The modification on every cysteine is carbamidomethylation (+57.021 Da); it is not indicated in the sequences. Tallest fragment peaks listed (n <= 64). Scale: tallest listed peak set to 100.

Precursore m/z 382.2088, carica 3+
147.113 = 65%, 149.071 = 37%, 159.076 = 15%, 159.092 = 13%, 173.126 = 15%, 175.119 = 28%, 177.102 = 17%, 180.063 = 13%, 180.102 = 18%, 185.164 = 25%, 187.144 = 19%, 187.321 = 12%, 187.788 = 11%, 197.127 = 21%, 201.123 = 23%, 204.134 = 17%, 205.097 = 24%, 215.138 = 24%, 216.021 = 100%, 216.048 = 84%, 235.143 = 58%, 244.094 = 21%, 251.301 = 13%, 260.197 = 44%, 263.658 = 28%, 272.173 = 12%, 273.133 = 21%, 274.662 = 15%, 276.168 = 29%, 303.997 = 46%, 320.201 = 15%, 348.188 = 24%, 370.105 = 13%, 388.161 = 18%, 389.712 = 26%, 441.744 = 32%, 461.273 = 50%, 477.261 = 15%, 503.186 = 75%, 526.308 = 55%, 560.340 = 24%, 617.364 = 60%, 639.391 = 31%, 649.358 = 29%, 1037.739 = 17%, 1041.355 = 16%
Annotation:
175.12,y(1) +R
276.17,y(2) +T
526.31,y(4) +HL
263.66,y(4)^2
639.39,y(5) +L
320.20,y(5)^2
441.74,y(7)^2 +NE
235.14,a(2)
Likeliest peptide: YVNELHLTR
ID confidence: 0.99
Not ruled out: nothing close
Neutral mass: 1143.605 Da
Residues the ladder does not order: Y1-V2, N3-E4, H6-L7

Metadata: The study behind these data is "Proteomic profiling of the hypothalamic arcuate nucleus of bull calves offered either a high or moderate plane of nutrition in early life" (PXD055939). The biological material was derived from Bos taurus. Sample details: material: hypothalamic arcuate nucleus. enzyme=trypsin. Spectra were recorded on Q Exactive HF using HCD fragmentation.